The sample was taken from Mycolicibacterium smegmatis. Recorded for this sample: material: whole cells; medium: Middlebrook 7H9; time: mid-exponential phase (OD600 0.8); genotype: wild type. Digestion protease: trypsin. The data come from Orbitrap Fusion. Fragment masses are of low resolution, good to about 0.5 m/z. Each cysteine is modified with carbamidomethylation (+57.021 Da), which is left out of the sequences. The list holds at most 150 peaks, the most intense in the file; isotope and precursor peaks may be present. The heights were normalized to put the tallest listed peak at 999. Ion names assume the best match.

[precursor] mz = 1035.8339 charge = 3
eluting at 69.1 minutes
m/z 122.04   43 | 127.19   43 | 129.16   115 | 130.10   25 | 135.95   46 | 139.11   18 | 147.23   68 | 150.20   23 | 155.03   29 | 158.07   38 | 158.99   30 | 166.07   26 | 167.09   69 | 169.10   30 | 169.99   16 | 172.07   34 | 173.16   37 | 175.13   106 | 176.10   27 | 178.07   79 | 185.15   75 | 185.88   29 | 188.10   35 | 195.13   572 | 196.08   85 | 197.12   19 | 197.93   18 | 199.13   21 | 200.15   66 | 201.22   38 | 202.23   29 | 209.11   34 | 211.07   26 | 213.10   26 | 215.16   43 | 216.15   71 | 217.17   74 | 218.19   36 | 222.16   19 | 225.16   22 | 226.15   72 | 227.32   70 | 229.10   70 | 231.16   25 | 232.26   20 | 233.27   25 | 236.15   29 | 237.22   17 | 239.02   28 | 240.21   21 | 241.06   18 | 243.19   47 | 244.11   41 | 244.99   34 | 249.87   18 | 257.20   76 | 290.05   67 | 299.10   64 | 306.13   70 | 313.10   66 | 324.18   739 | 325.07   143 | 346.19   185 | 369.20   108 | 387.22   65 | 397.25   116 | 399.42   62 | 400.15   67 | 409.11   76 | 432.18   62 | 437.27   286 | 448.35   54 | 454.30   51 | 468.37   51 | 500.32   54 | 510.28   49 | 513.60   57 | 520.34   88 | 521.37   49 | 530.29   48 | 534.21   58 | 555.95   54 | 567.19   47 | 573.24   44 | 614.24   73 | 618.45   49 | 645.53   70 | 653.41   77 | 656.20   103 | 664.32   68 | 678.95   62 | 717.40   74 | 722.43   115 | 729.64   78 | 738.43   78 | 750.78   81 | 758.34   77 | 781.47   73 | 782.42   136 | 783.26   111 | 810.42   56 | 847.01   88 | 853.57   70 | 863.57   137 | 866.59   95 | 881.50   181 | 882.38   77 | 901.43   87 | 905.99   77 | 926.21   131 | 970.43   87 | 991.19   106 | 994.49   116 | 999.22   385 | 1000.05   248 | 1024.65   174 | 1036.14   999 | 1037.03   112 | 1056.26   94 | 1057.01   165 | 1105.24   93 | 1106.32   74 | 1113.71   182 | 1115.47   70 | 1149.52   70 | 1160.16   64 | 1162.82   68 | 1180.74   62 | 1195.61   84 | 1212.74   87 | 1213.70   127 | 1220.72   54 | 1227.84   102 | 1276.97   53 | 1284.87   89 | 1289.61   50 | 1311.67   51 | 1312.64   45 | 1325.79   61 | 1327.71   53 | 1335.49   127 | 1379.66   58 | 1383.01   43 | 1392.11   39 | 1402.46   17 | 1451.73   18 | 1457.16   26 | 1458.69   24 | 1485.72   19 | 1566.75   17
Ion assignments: 129.16 (y1-H2O+) | 147.23 (y1+) | 167.09 (a2+) | 195.13 (b2+) | 257.20 (y2-H2O+) | 306.13 (b3-H2O+) | 324.18 (b3+) | 346.19 (y3+) | 437.27 (b4+) | 510.28 (a5+) | 520.34 (b5-H2O+) | 653.41 (b6+) | 729.64 (y12++) | 782.42 (b7+) | 866.59 (y7+) | 881.50 (b8+) | 882.38 (b8+ isotope) | 970.43 (y17++) | 994.49 (b9+) | 999.22 (y18++) | 1056.26 (b20++) | 1057.01 (y19++) | 1162.82 (y21++) | 1195.61 (y10+) | 1284.87 (y23++) | 1335.49 (y24++)
Proposed sequence: GHEITDEVIDGPQSAVFDEAENRLHAQK (prob. 99%)
Calculated monoisotopic mass: 3104.4799 Da
Mass error: -0.0 ppm
Bonds covered: 16 of 27
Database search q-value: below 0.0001
Protein: Ornithine carbamoyltransferase (argF, A0QYS8)
Organism: Mycolicibacterium smegmatis